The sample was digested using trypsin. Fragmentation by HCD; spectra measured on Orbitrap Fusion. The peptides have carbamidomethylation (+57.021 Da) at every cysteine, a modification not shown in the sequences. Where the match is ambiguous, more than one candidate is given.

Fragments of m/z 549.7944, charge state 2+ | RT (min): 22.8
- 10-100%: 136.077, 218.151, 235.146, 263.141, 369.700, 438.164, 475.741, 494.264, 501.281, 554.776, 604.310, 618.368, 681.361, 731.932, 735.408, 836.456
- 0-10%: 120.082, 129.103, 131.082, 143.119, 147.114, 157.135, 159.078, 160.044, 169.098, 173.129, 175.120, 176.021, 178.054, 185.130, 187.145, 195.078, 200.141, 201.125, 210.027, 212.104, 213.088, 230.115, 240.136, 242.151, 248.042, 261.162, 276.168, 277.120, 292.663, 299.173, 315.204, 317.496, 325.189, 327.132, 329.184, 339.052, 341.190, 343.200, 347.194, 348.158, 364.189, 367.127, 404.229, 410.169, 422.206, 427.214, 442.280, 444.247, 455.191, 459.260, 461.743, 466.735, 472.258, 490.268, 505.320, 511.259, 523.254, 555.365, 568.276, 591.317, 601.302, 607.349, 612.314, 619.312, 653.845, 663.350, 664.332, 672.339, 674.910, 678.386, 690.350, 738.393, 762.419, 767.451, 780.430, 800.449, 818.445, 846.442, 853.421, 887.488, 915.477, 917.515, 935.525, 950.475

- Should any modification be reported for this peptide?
  No, nothing to report.

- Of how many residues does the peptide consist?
  Its length is 10 residues.

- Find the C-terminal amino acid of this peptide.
  That is lysine (K).

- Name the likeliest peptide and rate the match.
  YVTGALFEAK, 99%

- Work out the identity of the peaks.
  120.082 -> immonium F | 129.103 -> y1-H2O+ | 131.082 -> internal TG-CO | 136.077 -> immonium Y | 147.114 -> y1+ | 157.135 -> internal AL-CO | 159.078 -> internal TG | 185.130 -> internal AL | 200.141 -> y2-H2O+ | 201.125 -> y2-NH3+ | 212.104 -> internal TGA-H2O | 218.151 -> y2+ | 230.115 -> internal TGA | 235.146 -> a2+ | 242.151 -> internal GAL | 261.162 -> internal LF | 263.141 -> b2+ | 277.120 -> internal FE | 329.184 -> y3-H2O+ | 343.200 -> internal TGAL | 347.194 -> y3+ | 348.158 -> internal FEA | 364.189 -> b3+ | 459.260 -> y9-H2O++ | 494.264 -> y4+ | 607.349 -> y5+ | 678.386 -> y6+ | 735.408 -> y7+ | 818.445 -> y8-H2O+ | 836.456 -> y8+ | 917.515 -> y9-H2O+ | 935.525 -> y9+

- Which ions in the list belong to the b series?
  b2 and b3.

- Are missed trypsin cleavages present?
  No missed cleavages.

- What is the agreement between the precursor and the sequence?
  Compared with the calculated m/z (549.7951), the error amounts to -1.3 ppm.

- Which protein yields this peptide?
  N-acetylmuramic acid 6-phosphate etherase (murQ, Q1Q604, Kuenenia stuttgartiensis), residues 162 to 171; number of other genes with the same peptide: 1.